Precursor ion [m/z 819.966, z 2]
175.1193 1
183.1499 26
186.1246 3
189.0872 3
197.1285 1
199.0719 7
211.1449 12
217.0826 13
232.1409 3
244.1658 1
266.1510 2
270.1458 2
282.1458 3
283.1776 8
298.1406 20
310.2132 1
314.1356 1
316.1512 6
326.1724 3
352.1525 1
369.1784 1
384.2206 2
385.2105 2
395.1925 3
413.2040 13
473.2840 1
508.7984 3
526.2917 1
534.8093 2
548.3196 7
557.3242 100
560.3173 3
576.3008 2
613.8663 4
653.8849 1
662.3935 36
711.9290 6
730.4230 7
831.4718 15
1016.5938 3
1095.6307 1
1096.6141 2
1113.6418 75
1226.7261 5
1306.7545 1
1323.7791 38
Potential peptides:
* DTVPIPK(cam)TGLSQLGR [0.90]
Molecular formula: C71H123N21O23; Bonds covered: 11 of 14; Observed mass: 1637.917 Da; Residues whose order the peaks leave open: D1-T2, G9-L10, Q12-L13
Fragment assignments: 557.3242 -> y10++, 1113.6418 -> y10, 1323.7791 -> y12, 662.3935 -> y12++, 183.1499 -> int PI-CO, 298.1406 -> b3-H2O, 831.4718 -> y8, 217.0826 -> b2, 413.2040 -> b4, 211.1449 -> int PI, 283.1776 -> int PK(cam), 199.0719 -> b2-H2O, 730.4230 -> y7, 548.3196 -> y10-H2O++, 316.1512 -> b3, 711.9290 -> y13++, 1226.7261 -> y11, 613.8663 -> y11++, 508.7984 -> y9++, 189.0872 -> a2, 232.1409 -> y2, 1016.5938 -> y9, 560.3173 -> y5, 395.1925 -> b4-H2O, 1096.6141 -> y10-NH3, 385.2105 -> a4, 197.1285 -> int VP, 175.1193 -> y1, 526.2917 -> b5, 310.2132 -> int VPI, 653.8849 -> y12-NH3++, 1306.7545 -> y12-NH3, 473.2840 -> y4, 1095.6307 -> y10-H2O

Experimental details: Taxonomy: Homo sapiens. The enzyme used for digestion was trypsin. The peptide ions were fragmented by HCD; the mass spectrometer was Q Exactive.